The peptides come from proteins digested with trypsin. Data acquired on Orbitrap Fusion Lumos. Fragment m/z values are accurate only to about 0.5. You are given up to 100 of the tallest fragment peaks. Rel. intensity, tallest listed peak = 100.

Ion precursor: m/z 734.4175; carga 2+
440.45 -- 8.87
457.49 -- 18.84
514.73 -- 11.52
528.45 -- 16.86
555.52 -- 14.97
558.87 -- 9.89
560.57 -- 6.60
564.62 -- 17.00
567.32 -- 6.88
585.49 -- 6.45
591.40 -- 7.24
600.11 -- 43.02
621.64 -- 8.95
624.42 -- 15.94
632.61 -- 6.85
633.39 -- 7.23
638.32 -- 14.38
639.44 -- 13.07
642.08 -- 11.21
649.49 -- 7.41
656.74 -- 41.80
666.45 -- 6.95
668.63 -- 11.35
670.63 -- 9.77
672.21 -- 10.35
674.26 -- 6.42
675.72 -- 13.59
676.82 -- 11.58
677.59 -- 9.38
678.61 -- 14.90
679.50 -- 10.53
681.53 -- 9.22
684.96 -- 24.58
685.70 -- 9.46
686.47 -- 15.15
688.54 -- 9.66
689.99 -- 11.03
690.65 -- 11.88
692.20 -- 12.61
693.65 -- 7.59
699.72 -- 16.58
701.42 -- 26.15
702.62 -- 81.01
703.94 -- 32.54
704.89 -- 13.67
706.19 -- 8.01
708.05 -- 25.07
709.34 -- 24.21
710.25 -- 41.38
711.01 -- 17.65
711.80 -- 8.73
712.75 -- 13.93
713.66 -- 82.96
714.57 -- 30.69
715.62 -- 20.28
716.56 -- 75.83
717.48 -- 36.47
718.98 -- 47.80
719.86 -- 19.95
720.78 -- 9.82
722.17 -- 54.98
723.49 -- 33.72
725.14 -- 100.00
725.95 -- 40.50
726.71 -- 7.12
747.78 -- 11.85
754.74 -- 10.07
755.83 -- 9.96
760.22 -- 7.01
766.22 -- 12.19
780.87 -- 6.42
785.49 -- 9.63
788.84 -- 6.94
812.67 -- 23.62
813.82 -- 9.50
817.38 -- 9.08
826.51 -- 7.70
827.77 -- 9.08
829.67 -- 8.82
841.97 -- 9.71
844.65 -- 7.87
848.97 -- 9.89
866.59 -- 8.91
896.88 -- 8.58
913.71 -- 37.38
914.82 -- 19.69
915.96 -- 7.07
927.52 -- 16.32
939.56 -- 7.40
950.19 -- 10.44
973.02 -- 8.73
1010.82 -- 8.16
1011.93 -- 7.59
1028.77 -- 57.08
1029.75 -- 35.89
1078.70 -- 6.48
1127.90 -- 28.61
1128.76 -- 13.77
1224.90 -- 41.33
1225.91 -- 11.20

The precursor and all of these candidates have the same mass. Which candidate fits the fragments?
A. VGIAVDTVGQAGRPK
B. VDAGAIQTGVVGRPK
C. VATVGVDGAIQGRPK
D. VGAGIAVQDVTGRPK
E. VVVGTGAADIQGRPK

A, namely VGIAVDTVGQAGRPK. b and y ions that find a matching peak: 17 for A, 7 for B, 9 for C, 5 for D and 6 for E.

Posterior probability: 0.99
Fragment matches: 725.14: precursor-H2O^2 | 713.66: y7 | 1028.77: y10 | 600.11: y12^2 | 656.74: y6 or y13^2 | 1224.90: b13 | 913.71: y9 | 1029.75: y10 13C | 714.57: y7 13C | 1127.90: y11 | 812.67: y8 or b9 | 914.82: y9 13C | 457.49: y4 | 564.62: y11^2 | 528.45: y5 | 555.52: b6 | 1128.76: y11 13C | 1225.91: b13 13C | 440.45: b5